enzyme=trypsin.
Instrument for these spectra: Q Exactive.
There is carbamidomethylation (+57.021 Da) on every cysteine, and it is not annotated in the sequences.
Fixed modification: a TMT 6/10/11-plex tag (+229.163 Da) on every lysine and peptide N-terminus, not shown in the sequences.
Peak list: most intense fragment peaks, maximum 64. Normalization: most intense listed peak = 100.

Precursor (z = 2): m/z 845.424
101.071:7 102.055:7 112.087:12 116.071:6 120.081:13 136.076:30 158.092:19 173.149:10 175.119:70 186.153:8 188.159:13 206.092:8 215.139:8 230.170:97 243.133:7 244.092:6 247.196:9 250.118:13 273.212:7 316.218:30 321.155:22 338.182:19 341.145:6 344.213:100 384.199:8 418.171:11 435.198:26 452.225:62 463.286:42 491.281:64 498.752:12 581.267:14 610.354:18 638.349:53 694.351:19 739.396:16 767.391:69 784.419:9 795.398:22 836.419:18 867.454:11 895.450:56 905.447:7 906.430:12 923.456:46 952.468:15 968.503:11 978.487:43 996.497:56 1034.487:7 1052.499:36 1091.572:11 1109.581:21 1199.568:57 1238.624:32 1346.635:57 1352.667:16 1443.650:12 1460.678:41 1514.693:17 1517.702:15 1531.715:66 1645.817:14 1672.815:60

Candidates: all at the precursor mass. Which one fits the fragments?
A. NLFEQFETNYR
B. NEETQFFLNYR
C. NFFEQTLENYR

Chosen: C (NFFEQTLENYR).

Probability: 0.99
Interpreted peaks: immonium Q at 101.071 | immonium E at 102.055 | immonium R-NH3 at 112.087 | immonium F at 120.081 | immonium Y at 136.076 | y1-NH3 at 158.092 | y1 at 175.119 | int TL at 215.139 | intact tag at 230.170 | int LE at 243.133 | int EN at 244.092 | a1 at 316.218 | y2-NH3 at 321.155 | y2 at 338.182 | b1 at 344.213 | y3-NH3 at 435.198 | y3 at 452.225 | a2 at 463.286 | b2 at 491.281 | y4 at 581.267 | a3 at 610.354 | b3 at 638.349 | y5 at 694.351 | a4 at 739.396 | b4 at 767.391 | y6 at 795.398 | parent-H2O^2 at 836.419 | a5 at 867.454 | b5 at 895.450 | y7-H2O at 905.447 | y7-NH3 at 906.430 | y7 at 923.456 | a6 at 968.503 | b6-H2O at 978.487 | b6 at 996.497 | y8-H2O at 1034.487 | y8 at 1052.499 | b7-H2O at 1091.572 | b7 at 1109.581 | y9 at 1199.568 | b8 at 1238.624 | y10 at 1346.635 | b9 at 1352.667